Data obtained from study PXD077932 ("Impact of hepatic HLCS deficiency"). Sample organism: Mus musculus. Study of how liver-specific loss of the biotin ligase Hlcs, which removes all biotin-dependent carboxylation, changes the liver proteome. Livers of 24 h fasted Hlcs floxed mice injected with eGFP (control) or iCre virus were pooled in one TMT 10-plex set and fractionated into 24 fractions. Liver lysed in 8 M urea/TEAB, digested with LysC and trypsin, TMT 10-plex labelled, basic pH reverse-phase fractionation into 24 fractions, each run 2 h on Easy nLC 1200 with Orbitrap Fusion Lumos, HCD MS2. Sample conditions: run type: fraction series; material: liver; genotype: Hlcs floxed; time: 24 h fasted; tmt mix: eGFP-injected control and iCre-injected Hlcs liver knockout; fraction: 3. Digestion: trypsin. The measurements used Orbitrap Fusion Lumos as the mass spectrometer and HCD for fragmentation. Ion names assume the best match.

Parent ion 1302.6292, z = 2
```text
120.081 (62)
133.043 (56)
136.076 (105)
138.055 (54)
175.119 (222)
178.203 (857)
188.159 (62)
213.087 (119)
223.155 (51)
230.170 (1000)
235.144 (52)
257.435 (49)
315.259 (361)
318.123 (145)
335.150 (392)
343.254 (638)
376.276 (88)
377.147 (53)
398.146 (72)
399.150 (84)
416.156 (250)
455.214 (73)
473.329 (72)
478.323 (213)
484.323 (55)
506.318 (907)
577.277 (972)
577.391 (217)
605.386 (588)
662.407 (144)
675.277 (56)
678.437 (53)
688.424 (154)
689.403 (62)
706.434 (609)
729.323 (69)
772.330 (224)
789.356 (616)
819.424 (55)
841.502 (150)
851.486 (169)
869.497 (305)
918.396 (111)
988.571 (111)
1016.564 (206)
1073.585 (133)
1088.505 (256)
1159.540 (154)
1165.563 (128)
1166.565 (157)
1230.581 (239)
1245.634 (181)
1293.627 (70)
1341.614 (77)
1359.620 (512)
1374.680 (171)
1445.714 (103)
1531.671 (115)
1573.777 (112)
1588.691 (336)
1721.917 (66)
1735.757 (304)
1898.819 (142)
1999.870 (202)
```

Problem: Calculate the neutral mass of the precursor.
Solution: A neutral mass of 2603.244 Da follows from (m/z − 1.00728) × 2.

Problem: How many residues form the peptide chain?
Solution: A total of 21 residues.

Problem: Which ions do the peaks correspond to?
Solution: 175.12: y1+ +R | 335.15: y2+ +C[+57.0215] | 577.28: y4+ +LE | 789.36: y6+ +PD | 918.40: y7+ +E | 1088.51: y9+ +GL | 1159.54: y10+ +A | 1230.58: y11+ +A | 1359.62: y12+ +E | 1531.67: y14+ +GD | 1588.69: y15+ +G | 1735.76: y16+ +F | 1898.82: y17+ +Y | 1999.87: y18+ +T | 343.25: b1+ +[+229.1629]-L | 506.32: b2+ +Y | 605.39: b3+ +V | 706.43: b4+ +T | 869.50: b5+ +Y | 1016.56: b6+ +F | 1073.59: b7+ +G | 1245.63: b9+ +GD | 1374.68: b10+ +E | 1445.71: b11+ +A | 1573.78: b13+ +AG | 318.12: y2-NH3+ | 675.28: y5-NH3+ | 772.33: y6-NH3+ | 1341.61: y12-H2O+ | 688.42: b4-H2O+ | 851.49: b5-H2O+ | 315.26: a1+ | 478.32: a2+ | 577.39: a3+ | 678.44: a4+ | 841.50: a5+ | 988.57: a6+ | 1293.63: p-H2O++ | 213.09: PD internal | 377.15: FGGD internal | 455.21: LEPD internal | 120.08: imm(F) | 133.04: imm(C(cam)) | 136.08: imm(Y) | 230.17: cleaved tag

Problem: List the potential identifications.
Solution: [+229.1629]-LYVTYFGGDEAAGLEPDLEC[+57.0215]R (confidence 99%)

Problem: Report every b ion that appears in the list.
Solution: b1, b2, b3, b4, b5, b6, b7, b9, b10, b11 and b13.

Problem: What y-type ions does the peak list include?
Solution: y1, y2, y4, y6, y7, y9, y10, y11, y12, y14, y15, y16, y17 and y18.

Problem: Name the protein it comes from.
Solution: Alanine--tRNA ligase, cytoplasmic (Aars1, Q8BGQ7), residues 133 to 153.

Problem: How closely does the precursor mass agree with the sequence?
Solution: theoretical_mz=1302.6281; error=+0.8 ppm.